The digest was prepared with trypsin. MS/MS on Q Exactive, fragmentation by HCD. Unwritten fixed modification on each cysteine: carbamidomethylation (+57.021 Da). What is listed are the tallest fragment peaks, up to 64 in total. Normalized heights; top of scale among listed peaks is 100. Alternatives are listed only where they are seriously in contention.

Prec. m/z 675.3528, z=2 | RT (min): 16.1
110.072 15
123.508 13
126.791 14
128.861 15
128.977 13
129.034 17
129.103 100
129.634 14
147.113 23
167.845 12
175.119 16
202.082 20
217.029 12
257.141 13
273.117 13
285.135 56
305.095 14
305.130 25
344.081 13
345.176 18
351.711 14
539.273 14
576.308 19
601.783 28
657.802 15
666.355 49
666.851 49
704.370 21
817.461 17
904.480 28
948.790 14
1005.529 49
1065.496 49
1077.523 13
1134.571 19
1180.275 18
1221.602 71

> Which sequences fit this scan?
KSETSIQNSISR
Confidence: very high, 99%

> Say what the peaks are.
- y1, 175.119
- b3, 345.176
- y5, 576.308
- y6, 704.370
- y8, 904.480
- y9, 1005.529
- y10, 1134.571
- y11, 1221.602